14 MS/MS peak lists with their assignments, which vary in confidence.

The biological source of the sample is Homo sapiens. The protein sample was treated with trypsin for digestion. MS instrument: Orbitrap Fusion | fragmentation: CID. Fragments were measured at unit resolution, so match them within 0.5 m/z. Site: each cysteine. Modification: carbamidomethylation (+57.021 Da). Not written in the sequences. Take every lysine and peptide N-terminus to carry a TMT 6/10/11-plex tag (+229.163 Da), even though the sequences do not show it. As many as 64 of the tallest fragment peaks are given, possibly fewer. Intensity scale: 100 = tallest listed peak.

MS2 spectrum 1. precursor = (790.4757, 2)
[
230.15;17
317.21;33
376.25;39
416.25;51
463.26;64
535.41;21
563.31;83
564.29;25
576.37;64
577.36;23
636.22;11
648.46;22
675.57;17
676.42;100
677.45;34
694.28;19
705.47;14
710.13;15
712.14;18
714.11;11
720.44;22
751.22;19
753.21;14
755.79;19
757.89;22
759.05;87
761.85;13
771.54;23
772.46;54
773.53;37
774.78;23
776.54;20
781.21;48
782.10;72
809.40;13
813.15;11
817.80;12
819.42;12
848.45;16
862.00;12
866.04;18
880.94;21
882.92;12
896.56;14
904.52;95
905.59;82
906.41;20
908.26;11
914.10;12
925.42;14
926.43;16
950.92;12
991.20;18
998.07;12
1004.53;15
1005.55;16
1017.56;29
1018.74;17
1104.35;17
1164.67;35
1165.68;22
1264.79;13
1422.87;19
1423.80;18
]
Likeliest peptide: SVFINN(+0.98)VLSK
How sure: 0.70
Alternatives: SVFIN(+0.98)NVLSK [0.25]
The doubt is over which residue is modified.
What each peak is (best match): 317.21 b1 | 376.25 y1 | 416.25 b2 | 463.26 y2 | 535.41 a3 | 563.31 b3 | 564.29 b3 isotope | 576.37 y3 | 577.36 y3 isotope | 648.46 a4 | 675.57 y4 | 676.42 b4 | 677.45 b4 isotope | 772.46 b5-H2O | 781.21 parent-H2O 2+ | 904.52 y6 | 1004.53 b7 | 1017.56 y7 | 1018.74 y7 isotope | 1164.67 y8 | 1165.68 y8 isotope

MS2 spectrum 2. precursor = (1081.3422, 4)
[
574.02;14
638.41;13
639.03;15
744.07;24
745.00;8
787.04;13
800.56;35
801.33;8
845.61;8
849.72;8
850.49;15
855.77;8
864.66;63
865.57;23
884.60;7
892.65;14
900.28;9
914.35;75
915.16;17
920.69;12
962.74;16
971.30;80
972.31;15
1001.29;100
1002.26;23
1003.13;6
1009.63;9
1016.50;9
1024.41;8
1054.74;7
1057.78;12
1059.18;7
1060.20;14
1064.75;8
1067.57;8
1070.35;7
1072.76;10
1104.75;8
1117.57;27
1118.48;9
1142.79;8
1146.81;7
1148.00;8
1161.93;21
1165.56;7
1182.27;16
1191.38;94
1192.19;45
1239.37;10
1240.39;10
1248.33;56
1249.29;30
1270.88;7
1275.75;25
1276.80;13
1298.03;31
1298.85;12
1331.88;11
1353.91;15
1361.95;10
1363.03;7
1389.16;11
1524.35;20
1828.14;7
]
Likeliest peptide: VYKAPEEPNIQVNPLGIPVNSKEPEEVATCVGR as its M+1 isotope
How sure: 0.80
What each peak is: 574.02 b6 2+ | 638.41 b7 2+ | 744.07 b9 2+ | 800.56 b10 2+ | 849.72 b3 | 864.66 b11 2+ | 892.65 a4 | 914.35 b12 2+ | 920.69 b4 | 971.30 b13 2+ | 1001.29 y16 2+ | 1016.50 y26 3+ | 1057.78 y17 2+ | 1059.18 y27 3+ | 1104.75 b16 2+ | 1117.57 y10 | 1118.48 y10 isotope | 1142.79 y19 2+ | 1146.81 b6 | 1182.27 y20-H2O 2+ | 1191.38 y20 2+ | 1239.37 y21-H2O 2+ | 1248.33 y21 2+ | 1275.75 b7 | 1276.80 b7 isotope | 1298.03 y22 2+ | 1331.88 y32 3+ | 1361.95 y23 2+

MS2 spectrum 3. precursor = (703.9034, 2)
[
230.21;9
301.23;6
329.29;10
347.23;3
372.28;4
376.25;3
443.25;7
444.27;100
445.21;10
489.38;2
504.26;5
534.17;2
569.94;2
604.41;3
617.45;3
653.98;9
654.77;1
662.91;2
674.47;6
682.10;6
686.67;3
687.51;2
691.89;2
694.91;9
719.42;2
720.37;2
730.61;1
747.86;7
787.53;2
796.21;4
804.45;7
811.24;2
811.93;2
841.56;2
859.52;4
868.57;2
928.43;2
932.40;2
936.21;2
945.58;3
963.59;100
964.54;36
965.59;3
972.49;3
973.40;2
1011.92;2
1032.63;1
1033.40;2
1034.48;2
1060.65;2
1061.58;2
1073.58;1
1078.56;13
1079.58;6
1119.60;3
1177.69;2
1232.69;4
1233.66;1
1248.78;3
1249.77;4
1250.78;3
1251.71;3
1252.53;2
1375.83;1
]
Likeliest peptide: VN(+0.98)GWATLFLR
How sure: 0.98
What each peak is: 301.23 a1 | 329.29 b1 | 444.27 b2 | 445.21 b2 isotope | 694.91 parent-H2O 2+ | 841.56 b6-H2O | 859.52 b6 | 945.58 y8-H2O | 963.59 y8 | 964.54 y8 isotope | 972.49 b7 | 1078.56 y9 | 1079.58 y9 isotope | 1119.60 b8 | 1232.69 b9 | 1233.66 b9 isotope

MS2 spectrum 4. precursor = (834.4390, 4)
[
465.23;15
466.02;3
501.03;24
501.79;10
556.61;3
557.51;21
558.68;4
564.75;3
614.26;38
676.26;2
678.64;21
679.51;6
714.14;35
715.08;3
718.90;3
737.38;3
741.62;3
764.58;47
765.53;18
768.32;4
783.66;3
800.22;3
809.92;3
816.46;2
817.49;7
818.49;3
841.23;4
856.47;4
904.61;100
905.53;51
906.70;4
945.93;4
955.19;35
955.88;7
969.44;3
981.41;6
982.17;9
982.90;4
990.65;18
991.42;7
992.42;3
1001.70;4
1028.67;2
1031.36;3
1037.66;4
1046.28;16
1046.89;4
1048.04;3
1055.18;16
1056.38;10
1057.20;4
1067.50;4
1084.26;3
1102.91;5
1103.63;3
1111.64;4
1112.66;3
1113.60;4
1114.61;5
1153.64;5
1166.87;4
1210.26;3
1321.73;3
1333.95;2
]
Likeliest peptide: MGVEAVIALLEATPDTPACVVSLN(+0.98)GNHAVR
How sure: 0.65
Alternatives: MGVEAVIALLEATPDTPACVVSLNGN(+0.98)HAVR [0.15]
The doubt is over which residue is modified.
What each peak is (best match): 465.23 y4-NH3 or b7 2+ | 501.03 b8 2+ | 557.51 b9 2+ | 678.64 b11 2+ | 714.14 b12 2+ | 764.58 b13 2+ | 768.32 y7 | 816.46 b6 | 904.61 y17 2+ | 955.19 y18 2+ | 990.65 y19 2+ | 1046.28 y20-H2O 2+ | 1055.18 y20 2+ | 1067.50 y10 | 1111.64 y21 2+ | 1113.60 b9

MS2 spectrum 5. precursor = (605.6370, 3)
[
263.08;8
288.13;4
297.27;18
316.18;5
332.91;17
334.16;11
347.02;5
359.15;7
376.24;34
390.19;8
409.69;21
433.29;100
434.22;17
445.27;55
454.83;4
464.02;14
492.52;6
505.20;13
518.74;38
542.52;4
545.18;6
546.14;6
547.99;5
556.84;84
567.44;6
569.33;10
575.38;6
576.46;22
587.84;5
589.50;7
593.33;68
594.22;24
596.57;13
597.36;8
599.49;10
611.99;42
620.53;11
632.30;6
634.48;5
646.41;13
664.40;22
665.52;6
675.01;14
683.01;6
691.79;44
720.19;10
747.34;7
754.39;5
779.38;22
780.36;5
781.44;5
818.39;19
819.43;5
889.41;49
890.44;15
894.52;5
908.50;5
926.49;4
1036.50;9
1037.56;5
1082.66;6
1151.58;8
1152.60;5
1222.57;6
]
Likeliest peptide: SGSMATAEASGSDGK as its M+1 isotope
How sure: 0.65
What each peak is: 359.15 y1-NH3 | 376.24 y1 | 390.19 y6 2+ | 433.29 y2 | 434.22 y2 isotope | 518.74 b9 2+ | 576.46 y10 2+ | 599.49 parent-H2O 3+ | 611.99 y11 2+ | 691.79 b13 2+ | 720.19 b14 2+ | 779.38 y6 | 780.36 y6 isotope | 1151.58 y10 | 1152.60 y10 isotope | 1222.57 y11

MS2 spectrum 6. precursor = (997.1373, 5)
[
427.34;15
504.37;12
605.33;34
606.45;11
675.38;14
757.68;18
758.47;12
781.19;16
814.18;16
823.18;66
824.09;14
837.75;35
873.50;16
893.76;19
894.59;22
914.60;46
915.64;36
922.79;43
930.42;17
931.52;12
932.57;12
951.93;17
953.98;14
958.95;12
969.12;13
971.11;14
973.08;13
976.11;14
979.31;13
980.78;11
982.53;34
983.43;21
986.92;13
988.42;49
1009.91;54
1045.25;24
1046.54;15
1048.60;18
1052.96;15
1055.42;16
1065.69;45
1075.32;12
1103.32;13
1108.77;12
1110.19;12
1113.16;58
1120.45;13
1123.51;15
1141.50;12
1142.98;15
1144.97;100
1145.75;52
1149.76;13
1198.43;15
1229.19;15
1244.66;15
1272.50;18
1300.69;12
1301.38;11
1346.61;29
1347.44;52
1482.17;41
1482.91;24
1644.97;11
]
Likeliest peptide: SASGIVAVPFSEWLLGSKPASGYQAPYIPSTDPQDWLTQK as its M+2 isotope
How sure: 0.90
What each peak is: 504.37 y2 | 605.33 y3 | 606.45 y3 isotope | 823.18 y12 2+ | 837.75 b14 2+ | 914.60 b8 | 922.79 b16 2+ | 1009.91 y15 2+ | 1045.25 y16 2+ | 1046.54 y24 3+ | 1065.69 y25 3+ | 1103.32 y26 3+ | 1144.97 b18 2+ | 1229.19 b20 2+ | 1244.66 y8 | 1272.50 b21 2+ | 1300.69 b22 2+ | 1482.17 b25 2+ | 1644.97 y12

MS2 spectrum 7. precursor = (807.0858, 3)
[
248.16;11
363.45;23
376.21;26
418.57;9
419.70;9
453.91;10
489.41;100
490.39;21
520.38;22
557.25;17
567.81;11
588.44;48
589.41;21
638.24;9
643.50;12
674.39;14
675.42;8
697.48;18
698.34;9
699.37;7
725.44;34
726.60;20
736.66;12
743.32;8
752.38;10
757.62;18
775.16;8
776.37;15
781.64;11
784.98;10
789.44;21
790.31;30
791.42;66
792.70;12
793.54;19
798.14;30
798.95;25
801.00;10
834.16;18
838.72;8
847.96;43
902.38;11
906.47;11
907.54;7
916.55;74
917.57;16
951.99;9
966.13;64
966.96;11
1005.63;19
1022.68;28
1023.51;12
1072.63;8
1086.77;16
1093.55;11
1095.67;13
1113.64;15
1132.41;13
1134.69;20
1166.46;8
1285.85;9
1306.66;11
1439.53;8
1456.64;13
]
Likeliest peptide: Q(-17.03)QTQHAVEGDCDIHVLK
How sure: 0.35
Alternatives: QQ(-17.03)TQHAVEGDCDIHVLK [0.35]
The doubt is over which residue is modified.
What each peak is (best match): 363.45 y4 2+ | 376.21 y1 | 418.57 b5 2+ | 453.91 b6 2+ | 489.41 y2 | 490.39 y2 isotope | 567.81 b8 2+ | 588.44 y3 | 589.41 y3 isotope | 643.50 y9 2+ | 725.44 y4 | 726.60 y4 isotope | 757.62 y11 2+ | 791.42 b12 2+ | 838.72 y5 | 847.96 b13 2+ | 906.47 b6 | 916.55 b14 2+ | 966.13 b15 2+ | 1005.63 b7 | 1022.68 b16 2+ | 1095.67 y7-H2O | 1113.64 y7 | 1134.69 b8 | 1285.85 y9 | 1306.66 b10

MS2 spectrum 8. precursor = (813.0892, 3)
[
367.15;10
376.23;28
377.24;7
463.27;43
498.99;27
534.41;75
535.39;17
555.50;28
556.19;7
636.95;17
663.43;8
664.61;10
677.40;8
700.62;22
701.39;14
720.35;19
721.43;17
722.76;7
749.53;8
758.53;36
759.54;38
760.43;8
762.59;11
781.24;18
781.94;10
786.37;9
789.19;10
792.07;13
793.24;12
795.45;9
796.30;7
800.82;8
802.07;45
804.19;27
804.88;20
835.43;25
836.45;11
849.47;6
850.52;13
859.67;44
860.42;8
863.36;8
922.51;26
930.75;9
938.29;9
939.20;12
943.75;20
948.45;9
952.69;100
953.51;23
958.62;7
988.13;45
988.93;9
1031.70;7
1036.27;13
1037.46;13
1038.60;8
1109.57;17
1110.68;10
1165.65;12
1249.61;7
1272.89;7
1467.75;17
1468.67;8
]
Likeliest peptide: HPVTGQFLYQDSN(+0.98)WASK
How sure: 0.99
What each peak is: 367.15 b1 | 376.23 y1 | 377.24 y1 isotope | 463.27 y2 | 498.99 b7 2+ | 534.41 y3 | 535.39 y3 isotope | 555.50 b8 2+ | 636.95 b9 2+ | 720.35 y4 | 749.53 b11-H2O 2+ | 758.53 b11 2+ | 802.07 b12 2+ | 835.43 y5 | 836.45 y5 isotope | 849.47 b6 | 859.67 b13 2+ | 922.51 y6 | 938.29 y14 2+ | 952.69 b14 2+ | 988.13 b15 2+ | 1031.70 b16 2+ | 1036.27 y16 2+ | 1037.46 y7 | 1038.60 y7 isotope | 1109.57 b8 | 1110.68 b8 isotope | 1165.65 y8

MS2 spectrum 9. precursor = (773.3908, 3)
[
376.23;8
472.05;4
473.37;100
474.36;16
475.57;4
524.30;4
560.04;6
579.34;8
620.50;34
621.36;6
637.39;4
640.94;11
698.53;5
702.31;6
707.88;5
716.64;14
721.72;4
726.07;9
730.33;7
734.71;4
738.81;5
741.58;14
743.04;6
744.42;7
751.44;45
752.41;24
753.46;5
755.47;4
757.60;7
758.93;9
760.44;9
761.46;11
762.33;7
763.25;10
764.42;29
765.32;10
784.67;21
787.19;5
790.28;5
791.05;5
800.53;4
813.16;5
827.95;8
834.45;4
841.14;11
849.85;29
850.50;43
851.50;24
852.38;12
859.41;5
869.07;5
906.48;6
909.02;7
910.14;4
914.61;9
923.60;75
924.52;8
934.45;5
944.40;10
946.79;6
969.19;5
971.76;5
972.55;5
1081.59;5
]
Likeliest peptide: TTFGQSPDGCSTVMFPK
How sure: 0.99
What each peak is: 376.23 y1 | 473.37 y2 | 474.36 y2 isotope | 579.34 b3 | 620.50 y3 | 621.36 y3 isotope | 640.94 b10 2+ | 726.07 b12-H2O 2+ or y11-NH3 2+ | 751.44 y4 | 752.41 y4 isotope | 764.42 b5 | 765.32 b5 isotope | 784.67 b13 2+ | 834.45 b6-NH3 | 841.14 b14-H2O 2+ | 849.85 b14 2+ | 850.50 y5 | 914.61 b15-H2O 2+ | 923.60 b15 2+ | 944.40 y15 2+

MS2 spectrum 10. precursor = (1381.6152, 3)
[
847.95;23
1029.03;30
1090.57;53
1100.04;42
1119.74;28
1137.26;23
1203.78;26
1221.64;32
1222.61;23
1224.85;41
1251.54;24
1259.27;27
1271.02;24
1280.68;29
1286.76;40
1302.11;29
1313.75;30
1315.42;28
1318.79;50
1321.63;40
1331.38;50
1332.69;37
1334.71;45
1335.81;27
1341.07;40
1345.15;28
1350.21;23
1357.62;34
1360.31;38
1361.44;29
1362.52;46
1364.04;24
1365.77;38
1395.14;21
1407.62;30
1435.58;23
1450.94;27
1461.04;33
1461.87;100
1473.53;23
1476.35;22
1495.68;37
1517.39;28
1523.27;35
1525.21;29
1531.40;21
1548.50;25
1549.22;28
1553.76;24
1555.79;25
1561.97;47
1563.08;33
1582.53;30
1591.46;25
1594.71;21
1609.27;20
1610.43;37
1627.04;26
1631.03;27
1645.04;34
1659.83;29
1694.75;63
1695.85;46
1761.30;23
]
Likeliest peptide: GWDLM(+15.99)QNIMNDMPIYMYSVCNVMSGDQDNWLR as its M+1 isotope
How sure: 0.45
Alternatives: GWDLMQNIMNDM(+15.99)PIYMYSVCNVMSGDQDNWLR as its M+1 isotope [0.15]; GWDLMQNIM(+15.99)NDMPIYMYSVCNVMSGDQDNWLR as its M+1 isotope [0.15]; GW(+15.99)DLMQNIMNDMPIYMYSVCNVMSGDQDNWLR as its M+1 isotope [0.05]
The doubt is over which residue is modified.
What each peak is (best match): 1090.57 y9 or b7 | 1100.04 b16 2+ | 1119.74 y18 2+ | 1203.78 b8 | 1221.64 y10 | 1222.61 y10 isotope | 1224.85 y20 2+ | 1334.71 b9 | 1335.81 b9 isotope | 1594.71 y13 | 1694.75 b12 | 1695.85 b12 isotope

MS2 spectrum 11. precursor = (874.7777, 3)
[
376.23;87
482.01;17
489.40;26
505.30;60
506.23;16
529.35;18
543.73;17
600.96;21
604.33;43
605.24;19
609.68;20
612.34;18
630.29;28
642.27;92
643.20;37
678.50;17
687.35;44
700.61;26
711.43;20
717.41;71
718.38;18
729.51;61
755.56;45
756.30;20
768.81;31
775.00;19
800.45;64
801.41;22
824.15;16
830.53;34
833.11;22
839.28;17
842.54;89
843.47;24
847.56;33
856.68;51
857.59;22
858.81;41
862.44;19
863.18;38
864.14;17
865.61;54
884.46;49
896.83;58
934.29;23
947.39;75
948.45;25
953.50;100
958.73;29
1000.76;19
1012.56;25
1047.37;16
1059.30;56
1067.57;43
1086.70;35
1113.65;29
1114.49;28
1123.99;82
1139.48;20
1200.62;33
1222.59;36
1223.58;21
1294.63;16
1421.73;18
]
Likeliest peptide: DLATVAFCDAQ(+0.98)STQEIHEK
How sure: 0.25
Alternatives: DLATVAFCDAQSTQEIHEK as its M+1 isotope [0.10]
A deamidated peptide is hard to tell from a heavier isotope of the unmodified one.
What each peak is (best match): 376.23 y1 | 505.30 y2 | 506.23 y2 isotope | 529.35 b3 | 600.96 y8 2+ | 630.29 b4 | 642.27 y3 | 643.20 y3 isotope | 711.43 b5-H2O | 729.51 b5 | 755.56 b12 2+ or y4 | 800.45 b6 | 801.41 b6 isotope | 884.46 y5 | 934.29 b15 2+ | 947.39 y14 2+ | 1012.56 y6 | 1047.37 y16 2+ | 1059.30 b17 2+ | 1113.65 y7 | 1123.99 b18 2+ | 1139.48 y18 2+ | 1200.62 y8 | 1222.59 b9 | 1223.58 b9 isotope

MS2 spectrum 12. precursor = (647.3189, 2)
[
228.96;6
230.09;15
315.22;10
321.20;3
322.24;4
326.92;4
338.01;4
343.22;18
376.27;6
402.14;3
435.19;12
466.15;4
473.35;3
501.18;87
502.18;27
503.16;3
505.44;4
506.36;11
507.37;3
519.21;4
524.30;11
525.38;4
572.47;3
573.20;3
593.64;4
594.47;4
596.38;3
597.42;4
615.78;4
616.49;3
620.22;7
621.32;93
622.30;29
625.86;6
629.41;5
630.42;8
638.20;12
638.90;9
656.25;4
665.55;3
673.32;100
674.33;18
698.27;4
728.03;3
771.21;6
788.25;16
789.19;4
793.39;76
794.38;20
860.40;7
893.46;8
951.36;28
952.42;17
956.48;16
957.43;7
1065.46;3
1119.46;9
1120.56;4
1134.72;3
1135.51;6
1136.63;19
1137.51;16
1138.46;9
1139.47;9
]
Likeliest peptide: IYN(+0.98)GDYYR
How sure: 0.99
What each peak is: 315.22 a1 | 321.20 y2-NH3 | 343.22 b1 | 501.18 y3 | 502.18 y3 isotope | 506.36 b2 | 507.37 b2 isotope | 621.32 b3 | 622.30 b3 isotope | 638.20 parent-H2O 2+ | 656.25 y5-NH3 | 673.32 y5 | 674.33 y5 isotope | 771.21 y6-NH3 | 788.25 y6 | 789.19 y6 isotope | 793.39 b5 | 794.38 b5 isotope | 951.36 y7 | 952.42 y7 isotope | 956.48 b6 | 957.43 b6 isotope | 1119.46 b7 | 1120.56 b7 isotope

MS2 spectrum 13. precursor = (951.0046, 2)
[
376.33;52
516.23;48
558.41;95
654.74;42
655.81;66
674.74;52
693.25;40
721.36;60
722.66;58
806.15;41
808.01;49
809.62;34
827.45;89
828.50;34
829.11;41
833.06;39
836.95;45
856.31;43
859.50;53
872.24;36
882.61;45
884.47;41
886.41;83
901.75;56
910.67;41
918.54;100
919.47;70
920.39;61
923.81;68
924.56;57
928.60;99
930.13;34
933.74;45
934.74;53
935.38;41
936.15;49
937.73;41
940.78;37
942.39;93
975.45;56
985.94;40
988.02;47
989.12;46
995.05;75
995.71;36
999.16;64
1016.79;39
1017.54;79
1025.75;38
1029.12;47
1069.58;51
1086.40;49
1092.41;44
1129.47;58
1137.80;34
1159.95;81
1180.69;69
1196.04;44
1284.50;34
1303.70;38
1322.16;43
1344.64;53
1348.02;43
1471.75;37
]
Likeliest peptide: SLQYYMGLAEELVR
How sure: 0.99
What each peak is: 516.23 y4 | 558.41 b3 | 721.36 b4 | 884.47 b5 | 886.41 y8 | 942.39 parent-H2O 2+ | 1017.54 y9 | 1180.69 y10 | 1471.75 y12

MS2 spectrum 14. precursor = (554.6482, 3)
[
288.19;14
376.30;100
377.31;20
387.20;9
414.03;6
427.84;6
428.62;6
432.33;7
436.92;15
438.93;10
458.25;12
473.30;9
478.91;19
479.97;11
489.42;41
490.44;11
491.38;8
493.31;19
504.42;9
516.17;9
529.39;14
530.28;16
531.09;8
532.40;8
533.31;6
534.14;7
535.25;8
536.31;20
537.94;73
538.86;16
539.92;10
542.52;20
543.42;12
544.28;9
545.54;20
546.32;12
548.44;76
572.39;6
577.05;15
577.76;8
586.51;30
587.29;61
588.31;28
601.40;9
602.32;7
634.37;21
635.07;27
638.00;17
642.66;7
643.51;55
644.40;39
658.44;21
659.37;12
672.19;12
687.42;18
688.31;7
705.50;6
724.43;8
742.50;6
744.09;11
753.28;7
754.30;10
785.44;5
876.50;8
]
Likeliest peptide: VQSQLSMAEAVLR as its M+1 isotope
How sure: 0.99
What each peak is: 288.19 y2 | 387.20 y3 | 427.84 b6-H2O 2+ | 436.92 b6 2+ | 438.93 y8 2+ | 458.25 y4 | 537.94 b8 2+ | 548.44 parent-H2O 3+ | 587.29 y5 | 588.31 y5 isotope | 638.00 b10 2+ | 658.44 y6 | 672.19 b4 | 687.42 b11 2+ | 744.09 b12 2+ | 785.44 b5 | 876.50 y8